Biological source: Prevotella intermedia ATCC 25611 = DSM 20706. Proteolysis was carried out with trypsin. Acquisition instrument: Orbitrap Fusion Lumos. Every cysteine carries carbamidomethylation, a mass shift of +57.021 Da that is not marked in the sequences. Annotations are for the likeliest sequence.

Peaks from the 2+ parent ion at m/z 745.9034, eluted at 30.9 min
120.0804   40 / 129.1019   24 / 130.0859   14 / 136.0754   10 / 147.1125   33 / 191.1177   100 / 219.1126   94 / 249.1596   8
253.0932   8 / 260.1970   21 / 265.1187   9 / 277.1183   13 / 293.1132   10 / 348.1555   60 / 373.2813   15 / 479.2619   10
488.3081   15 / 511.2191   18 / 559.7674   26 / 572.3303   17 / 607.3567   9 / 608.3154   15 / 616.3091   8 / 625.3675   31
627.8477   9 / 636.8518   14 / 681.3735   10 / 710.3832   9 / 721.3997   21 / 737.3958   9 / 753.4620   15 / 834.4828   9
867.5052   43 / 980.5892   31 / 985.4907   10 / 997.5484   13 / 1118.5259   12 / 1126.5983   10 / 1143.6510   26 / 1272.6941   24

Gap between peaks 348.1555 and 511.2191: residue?
It works out to 163.0636, which fits tyrosine (Y) (residue mass 163.0633).

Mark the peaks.
147.1125: y1
260.1970: y2
373.2813: y3
488.3081: y4
625.3675: y5
753.4620: y6
867.5052: y7
980.5892: y8
1143.6510: y9
572.3303: y9 2+
1272.6941: y10
636.8518: y10 2+
710.3832: y11 2+
219.1126: b2
348.1555: b3
511.2191: b4
1118.5259: b9
559.7674: b9 2+
616.3091: b10 2+
129.1019: y1-H2O
130.0859: y1-NH3
607.3567: y5-H2O
627.8477: y10-H2O 2+
985.4907: b8-H2O
191.1177: a2
737.3958: precursor-NH3 2+
253.0932: int(HD)
265.1187: int(EY-CO)
277.1183: int(FE)
293.1132: int(EY)
479.2619: int(HDLL)
120.0804: imm F
136.0754: imm Y

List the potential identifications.
AFEYINKHDLLK (confidence 0.99)

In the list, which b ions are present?
b2, b3, b4, b9 and b10.

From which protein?
M20/M25/M40 family peptidase (PIOMA14_I_1925, A0A0T7AN73), residues 130 to 141; it is shared, with other genes numbering 5.